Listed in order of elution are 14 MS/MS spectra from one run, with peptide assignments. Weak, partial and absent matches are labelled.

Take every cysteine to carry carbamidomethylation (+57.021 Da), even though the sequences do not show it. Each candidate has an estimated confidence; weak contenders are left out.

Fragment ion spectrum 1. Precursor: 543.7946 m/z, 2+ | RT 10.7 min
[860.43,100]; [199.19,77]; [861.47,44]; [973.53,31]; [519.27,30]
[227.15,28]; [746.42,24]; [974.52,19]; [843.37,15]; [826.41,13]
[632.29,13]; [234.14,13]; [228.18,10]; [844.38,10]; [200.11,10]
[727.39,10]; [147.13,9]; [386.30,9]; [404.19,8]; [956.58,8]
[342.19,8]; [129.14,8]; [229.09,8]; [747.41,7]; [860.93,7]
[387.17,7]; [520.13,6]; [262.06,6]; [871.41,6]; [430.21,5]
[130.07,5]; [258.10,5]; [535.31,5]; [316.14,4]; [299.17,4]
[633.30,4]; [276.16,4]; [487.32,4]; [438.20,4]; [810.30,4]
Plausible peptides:
* ILNNIDQEK: 0.99
PTMs: none; Precursor mass error: +2.7 ppm; Intensity explained: 71%; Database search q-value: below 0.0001
Explained peaks:
mz,ion
129.14,y1-H2O
147.13,y1
199.19,a2
227.15,b2
258.10,y2-H2O
276.16,y2
386.30,y3-H2O
404.19,y3
438.20,b4-NH3
487.32,y8(2+)
519.27,y4
520.13,y4 13C
632.29,y5
633.30,y5 13C
746.42,y6
747.41,y6 13C
843.37,y7-NH3
844.38,y7-NH3 13C
860.43,y7
956.58,y8-NH3
973.53,y8
974.52,y8 13C

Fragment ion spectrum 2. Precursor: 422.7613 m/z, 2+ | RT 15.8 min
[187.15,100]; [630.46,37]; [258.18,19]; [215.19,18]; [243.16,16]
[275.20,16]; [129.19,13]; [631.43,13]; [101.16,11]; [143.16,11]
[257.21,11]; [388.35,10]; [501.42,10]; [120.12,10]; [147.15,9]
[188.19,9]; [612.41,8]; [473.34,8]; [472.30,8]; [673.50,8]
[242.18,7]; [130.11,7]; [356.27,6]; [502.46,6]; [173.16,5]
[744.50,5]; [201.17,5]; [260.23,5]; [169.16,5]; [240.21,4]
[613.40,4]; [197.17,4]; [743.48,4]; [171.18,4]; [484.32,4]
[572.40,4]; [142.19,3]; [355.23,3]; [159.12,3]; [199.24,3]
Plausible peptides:
* DVEKIIK: 0.99
PTMs: none; Precursor mass error: +1.7 ppm; Intensity explained: 58%; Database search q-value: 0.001
Explained peaks:
mz,ion
129.19,y1-H2O
147.15,y1
187.15,a2
197.17,b2-H2O
215.19,b2
242.18,y2-H2O
243.16,y2-NH3
260.23,y2
355.23,y3-H2O
472.30,b4
484.32,y4-NH3
501.42,y4
612.41,y5-H2O
630.46,y5
631.43,y5 13C

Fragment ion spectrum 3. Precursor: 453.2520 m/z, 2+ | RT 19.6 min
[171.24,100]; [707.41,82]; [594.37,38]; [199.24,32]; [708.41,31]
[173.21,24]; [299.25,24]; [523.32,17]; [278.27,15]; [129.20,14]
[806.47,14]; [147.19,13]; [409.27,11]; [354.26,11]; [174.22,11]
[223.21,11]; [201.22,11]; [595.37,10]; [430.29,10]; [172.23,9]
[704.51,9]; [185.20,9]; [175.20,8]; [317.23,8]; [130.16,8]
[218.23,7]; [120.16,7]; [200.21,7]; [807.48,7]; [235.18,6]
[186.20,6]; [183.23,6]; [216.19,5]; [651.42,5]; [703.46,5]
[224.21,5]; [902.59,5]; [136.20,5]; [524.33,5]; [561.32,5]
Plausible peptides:
* VVIANMMK: 0.99
PTMs: none; Precursor mass error: +2.2 ppm; Intensity explained: 65%; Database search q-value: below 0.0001
Explained peaks:
mz,ion
129.20,y1-H2O
147.19,y1
171.24,a2
199.24,b2
278.27,y2
354.26,y6(2+)
409.27,y3
523.32,y4
524.33,y4 13C
594.37,y5
595.37,y5 13C
707.41,y6
708.41,y6 13C
806.47,y7
807.48,y7 13C

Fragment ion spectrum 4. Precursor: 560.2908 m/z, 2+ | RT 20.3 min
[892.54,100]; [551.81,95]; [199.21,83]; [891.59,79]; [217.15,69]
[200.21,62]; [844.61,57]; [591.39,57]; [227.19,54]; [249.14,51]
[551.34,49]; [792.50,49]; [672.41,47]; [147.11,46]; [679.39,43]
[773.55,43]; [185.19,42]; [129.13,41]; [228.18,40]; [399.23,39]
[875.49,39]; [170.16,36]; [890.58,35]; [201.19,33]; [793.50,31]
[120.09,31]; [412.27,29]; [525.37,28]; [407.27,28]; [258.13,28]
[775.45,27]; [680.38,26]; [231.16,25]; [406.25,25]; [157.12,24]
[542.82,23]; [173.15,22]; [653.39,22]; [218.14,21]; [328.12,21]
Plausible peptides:
* QSEALAIMEK: 0.99
PTMs: none; Precursor mass error: +2.6 ppm; Intensity explained: 28%; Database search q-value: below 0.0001
Explained peaks:
mz,ion
129.13,y1-H2O
147.11,y1
199.21,b2-NH3
258.13,y2-H2O
328.12,b3-NH3
399.23,b4-NH3
407.27,y3
551.34,parent-H2O(2+)
591.39,y5
775.45,y7
844.61,b8

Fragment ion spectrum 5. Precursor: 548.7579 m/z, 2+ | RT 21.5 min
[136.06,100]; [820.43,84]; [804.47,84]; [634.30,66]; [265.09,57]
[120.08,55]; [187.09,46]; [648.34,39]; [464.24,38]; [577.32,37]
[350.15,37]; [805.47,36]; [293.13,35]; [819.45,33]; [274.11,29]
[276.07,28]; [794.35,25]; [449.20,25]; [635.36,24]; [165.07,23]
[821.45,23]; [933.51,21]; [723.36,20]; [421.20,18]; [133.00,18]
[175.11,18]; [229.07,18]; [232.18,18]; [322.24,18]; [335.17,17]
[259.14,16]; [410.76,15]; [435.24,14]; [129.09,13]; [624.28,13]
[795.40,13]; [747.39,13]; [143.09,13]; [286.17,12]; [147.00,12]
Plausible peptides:
* YEGIGWTDR: 0.99
PTMs: none; Precursor mass error: +2.5 ppm; Intensity explained: 38%; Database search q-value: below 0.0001
Explained peaks:
mz,ion
175.11,y1
265.09,a2
293.13,b2
322.24,a3
350.15,b3
435.24,a4
577.32,y4
634.30,y5
635.36,y5 13C
747.39,y6
804.47,y7
805.47,y7 13C
933.51,y8

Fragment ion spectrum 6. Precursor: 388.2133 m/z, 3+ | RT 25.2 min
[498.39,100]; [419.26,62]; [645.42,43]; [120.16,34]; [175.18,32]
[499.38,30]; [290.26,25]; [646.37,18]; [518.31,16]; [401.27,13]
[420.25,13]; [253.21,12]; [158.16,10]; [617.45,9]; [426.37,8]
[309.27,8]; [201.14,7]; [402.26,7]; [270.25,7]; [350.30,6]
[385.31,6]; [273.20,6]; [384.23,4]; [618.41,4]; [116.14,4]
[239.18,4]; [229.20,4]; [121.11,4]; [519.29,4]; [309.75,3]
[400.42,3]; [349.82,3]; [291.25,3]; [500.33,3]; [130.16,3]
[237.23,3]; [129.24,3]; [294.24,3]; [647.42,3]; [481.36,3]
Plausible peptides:
* IRLDFVEDR: 0.99
PTMs: none; Precursor mass error: +3.3 ppm; Intensity explained: 82%; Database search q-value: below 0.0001
Explained peaks:
mz,ion
120.16,imm(F)
158.16,y1-NH3
175.18,y1
253.21,b2-NH3
270.25,b2
273.20,y2-NH3
290.26,y2
401.27,y3-H2O
419.26,y3
420.25,y3 13C
481.36,b4-NH3
498.39,b4
499.38,b4 13C
518.31,y4
519.29,y4 13C
617.45,a5
645.42,b5
646.37,b5 13C

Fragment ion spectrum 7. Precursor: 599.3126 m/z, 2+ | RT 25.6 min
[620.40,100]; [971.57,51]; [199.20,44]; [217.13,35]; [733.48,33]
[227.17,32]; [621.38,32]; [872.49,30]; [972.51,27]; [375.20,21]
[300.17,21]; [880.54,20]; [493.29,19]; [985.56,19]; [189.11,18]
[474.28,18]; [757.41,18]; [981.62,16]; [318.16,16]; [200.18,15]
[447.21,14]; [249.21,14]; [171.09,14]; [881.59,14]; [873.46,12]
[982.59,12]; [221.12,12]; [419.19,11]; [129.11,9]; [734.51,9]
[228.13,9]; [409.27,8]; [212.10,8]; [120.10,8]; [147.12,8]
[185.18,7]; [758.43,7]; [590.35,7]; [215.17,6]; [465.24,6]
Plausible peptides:
* TDTFIPNYVK: 0.99
PTMs: none; Precursor mass error: +2.4 ppm; Intensity explained: 55%; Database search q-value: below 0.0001
Explained peaks:
mz,ion
120.10,imm(F)
129.11,y1-H2O
147.12,y1
189.11,a2
199.20,b2-H2O
217.13,b2
300.17,b3-H2O
318.16,b3
409.27,y3
447.21,b4-H2O
465.24,b4
590.35,parent-H2O(2+)
620.40,y5
621.38,y5 13C
733.48,y6
734.51,y6 13C
880.54,y7
881.59,y7 13C
981.62,y8
982.59,y8 13C

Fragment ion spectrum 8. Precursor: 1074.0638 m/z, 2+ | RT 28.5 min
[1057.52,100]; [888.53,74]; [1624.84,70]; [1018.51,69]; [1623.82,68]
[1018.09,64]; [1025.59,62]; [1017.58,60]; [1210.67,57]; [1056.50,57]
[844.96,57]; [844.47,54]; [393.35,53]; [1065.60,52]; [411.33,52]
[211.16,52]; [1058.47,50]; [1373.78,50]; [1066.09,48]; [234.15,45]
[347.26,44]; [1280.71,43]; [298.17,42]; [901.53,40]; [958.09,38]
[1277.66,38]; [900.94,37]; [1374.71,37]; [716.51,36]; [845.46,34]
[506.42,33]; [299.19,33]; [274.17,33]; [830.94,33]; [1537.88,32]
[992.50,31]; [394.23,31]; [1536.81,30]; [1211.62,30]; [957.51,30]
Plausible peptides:
* IPLSISYYNAHGDQQIISK: 0.99
PTMs: none; Precursor mass error: +3.3 ppm; Intensity explained: 51%; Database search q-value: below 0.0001
Explained peaks:
mz,ion
211.16,b2
234.15,y2
347.26,y3
393.35,b4-H2O
411.33,b4
506.42,b5-H2O
716.51,y6
844.47,b15(2+)
888.53,y8
957.51,b17(2+)
1017.58,y18(2+)
1025.59,y9
1210.67,y11
1211.62,y11 13C
1373.78,y12
1374.71,y12 13C
1536.81,y13
1537.88,y13 13C
1623.82,y14
1624.84,y14 13C

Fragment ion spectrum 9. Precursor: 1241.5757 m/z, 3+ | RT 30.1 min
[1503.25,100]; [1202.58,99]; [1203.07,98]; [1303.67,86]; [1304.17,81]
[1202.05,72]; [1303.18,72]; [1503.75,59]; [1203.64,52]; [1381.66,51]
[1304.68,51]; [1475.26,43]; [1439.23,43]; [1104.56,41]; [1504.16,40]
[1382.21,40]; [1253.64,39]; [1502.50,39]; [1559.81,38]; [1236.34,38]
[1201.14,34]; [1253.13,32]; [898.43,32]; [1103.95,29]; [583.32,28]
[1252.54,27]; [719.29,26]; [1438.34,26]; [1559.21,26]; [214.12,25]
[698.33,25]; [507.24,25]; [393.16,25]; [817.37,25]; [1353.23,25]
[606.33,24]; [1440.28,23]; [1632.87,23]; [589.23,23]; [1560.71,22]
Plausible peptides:
* VNYNDLGADGVTTPVSDQEDAPSHSGVVSLDADSYK: 0.90
PTMs: none; Precursor mass error: +5.0 ppm; Intensity explained: 29%; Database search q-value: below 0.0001
Explained peaks:
mz,ion
214.12,b2
583.32,y5
589.23,b5-NH3
606.33,b5
698.33,y6
719.29,b6
817.37,y16(2+)
898.43,y8
1103.95,y21(2+)
1202.05,y23(2+)
1252.54,y24(2+)
1303.18,y25(2+)
1502.50,y30(2+)
1559.21,y31(2+)
1632.87,y16

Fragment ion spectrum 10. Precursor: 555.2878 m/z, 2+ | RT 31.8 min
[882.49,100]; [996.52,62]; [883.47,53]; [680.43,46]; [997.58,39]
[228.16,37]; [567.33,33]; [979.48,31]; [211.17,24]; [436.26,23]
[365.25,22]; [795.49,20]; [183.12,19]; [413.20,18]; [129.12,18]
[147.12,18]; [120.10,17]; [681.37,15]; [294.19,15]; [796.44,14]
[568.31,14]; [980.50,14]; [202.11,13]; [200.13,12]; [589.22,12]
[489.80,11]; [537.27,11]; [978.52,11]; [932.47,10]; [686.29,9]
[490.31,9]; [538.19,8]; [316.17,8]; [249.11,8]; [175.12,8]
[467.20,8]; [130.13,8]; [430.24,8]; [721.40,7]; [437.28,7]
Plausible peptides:
* INSDIMAAFK: 0.99
PTMs: none; Precursor mass error: +2.1 ppm; Intensity explained: 81%; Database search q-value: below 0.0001
Explained peaks:
mz,ion
120.10,imm(F)
129.12,y1-H2O
147.12,y1
200.13,a2
211.17,b2-NH3
228.16,b2
294.19,y2
365.25,y3
413.20,b4-NH3
430.24,b4
436.26,y4
437.28,y4 13C
489.80,y9-H2O(2+)
567.33,y5
568.31,y5 13C
680.43,y6
681.37,y6 13C
795.49,y7
882.49,y8
883.47,y8 13C
978.52,y9-H2O
979.48,y9-NH3
980.50,y9-NH3 13C
996.52,y9
997.58,y9 13C

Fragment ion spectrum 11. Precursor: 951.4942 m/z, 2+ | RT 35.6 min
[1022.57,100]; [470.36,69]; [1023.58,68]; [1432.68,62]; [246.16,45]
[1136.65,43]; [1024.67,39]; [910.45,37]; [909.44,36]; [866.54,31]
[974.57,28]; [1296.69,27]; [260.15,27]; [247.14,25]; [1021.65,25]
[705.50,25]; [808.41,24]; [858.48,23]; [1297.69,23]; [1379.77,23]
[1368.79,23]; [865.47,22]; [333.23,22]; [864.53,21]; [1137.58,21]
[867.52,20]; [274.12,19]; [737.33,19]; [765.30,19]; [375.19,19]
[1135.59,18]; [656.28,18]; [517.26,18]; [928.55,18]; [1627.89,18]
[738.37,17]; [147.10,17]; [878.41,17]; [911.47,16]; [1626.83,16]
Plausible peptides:
* SVFEASGHLGNFADPIIK: 0.90
PTMs: none; Precursor mass error: +2.9 ppm; Intensity explained: 34%; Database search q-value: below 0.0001
Explained peaks:
mz,ion
147.10,y1
260.15,y2
470.36,y4
517.26,b5-NH3
656.28,y6
765.30,b15(2+)
858.48,y16(2+)
878.41,b17(2+)
910.45,b9-H2O
911.47,b9-H2O 13C
928.55,b9
974.57,y9
1368.79,y13
1432.68,b14

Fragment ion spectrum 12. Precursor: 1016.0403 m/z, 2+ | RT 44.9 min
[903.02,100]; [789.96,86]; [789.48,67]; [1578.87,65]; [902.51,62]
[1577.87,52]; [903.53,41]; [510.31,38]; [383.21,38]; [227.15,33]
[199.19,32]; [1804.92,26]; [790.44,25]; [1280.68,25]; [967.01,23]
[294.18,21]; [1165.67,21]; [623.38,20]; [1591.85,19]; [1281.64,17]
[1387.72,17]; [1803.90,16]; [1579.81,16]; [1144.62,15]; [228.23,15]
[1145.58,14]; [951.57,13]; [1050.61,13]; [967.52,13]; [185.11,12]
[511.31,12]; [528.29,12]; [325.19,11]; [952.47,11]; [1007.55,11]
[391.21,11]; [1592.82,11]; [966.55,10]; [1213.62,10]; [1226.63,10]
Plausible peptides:
* VKPEPSIDDVNTLISEFK: 0.99
PTMs: none; Precursor mass error: +4.4 ppm; Intensity explained: 42%; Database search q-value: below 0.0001
Explained peaks:
mz,ion
228.23,b2
294.18,y2
325.19,b3
510.31,y4
511.31,y4 13C
623.38,y5
789.48,y14(2+)
902.51,y16(2+)
951.57,y8
966.55,y17(2+)
1050.61,y9
1165.67,y10
1280.68,y11
1281.64,y11 13C
1577.87,y14
1591.85,b15-NH3
1592.82,b15-NH3 13C
1803.90,y16

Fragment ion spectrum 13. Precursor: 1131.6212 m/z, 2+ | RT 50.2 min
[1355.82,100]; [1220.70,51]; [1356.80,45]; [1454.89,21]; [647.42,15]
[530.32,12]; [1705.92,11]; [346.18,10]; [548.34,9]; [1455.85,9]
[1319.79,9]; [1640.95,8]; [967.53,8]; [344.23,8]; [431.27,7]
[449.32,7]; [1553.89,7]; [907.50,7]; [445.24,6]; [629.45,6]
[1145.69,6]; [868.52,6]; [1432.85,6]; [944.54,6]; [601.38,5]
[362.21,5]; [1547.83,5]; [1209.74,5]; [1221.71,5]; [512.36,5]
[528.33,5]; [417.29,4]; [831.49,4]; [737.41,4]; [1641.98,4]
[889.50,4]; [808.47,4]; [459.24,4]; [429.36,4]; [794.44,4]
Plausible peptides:
* FLPTYSVVPLGGDVSEIVLEK: 0.90
PTMs: none; Precursor mass error: +3.7 ppm; Intensity explained: 52%; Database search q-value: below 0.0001
Explained peaks:
mz,ion
431.27,a4
459.24,b4
601.38,y5
808.47,b7
889.50,b8-H2O
907.50,b8
1145.69,y11
1355.82,y13
1356.80,y13 13C
1454.89,y14
1455.85,y14 13C
1553.89,y15
1640.95,y16
1641.98,y16 13C

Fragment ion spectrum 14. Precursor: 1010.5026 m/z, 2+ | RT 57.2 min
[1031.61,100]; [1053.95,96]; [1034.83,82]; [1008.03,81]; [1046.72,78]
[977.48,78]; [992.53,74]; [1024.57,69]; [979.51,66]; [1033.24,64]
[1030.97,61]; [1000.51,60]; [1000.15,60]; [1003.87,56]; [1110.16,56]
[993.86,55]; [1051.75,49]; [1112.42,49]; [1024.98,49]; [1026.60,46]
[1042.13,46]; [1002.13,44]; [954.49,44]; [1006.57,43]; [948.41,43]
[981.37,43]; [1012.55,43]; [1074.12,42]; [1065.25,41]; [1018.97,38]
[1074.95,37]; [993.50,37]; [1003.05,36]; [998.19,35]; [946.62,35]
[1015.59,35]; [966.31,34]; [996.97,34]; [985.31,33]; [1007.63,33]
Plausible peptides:
* IPEINELYDEIINMGEK: 0.60
Explained peaks: nothing assigned

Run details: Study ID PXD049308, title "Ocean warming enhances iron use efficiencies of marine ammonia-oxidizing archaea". Organism(s): Nitrosopumilus maritimus SCM1. The study asks how growth temperature and iron availability interact to shape iron requirements and iron use efficiency in the marine ammonia-oxidizing archaeon Nitrosopumilus maritimus SCM1. Cultures were grown at 23, 27 and 32 °C under low-iron (250 nM) and high-iron (1.25 µM) conditions, and whole-cell proteomes were compared. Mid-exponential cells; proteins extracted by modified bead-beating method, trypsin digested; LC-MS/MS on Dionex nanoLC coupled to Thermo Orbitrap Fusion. Recorded for this sample: strain: SCM1; material: whole cells; medium: trace metal clean medium with 1 mM ammonia. Peptides were generated by digestion with trypsin. MS instrument: Orbitrap Fusion. Low-resolution MS/MS; allow 0.5 m/z on fragment masses.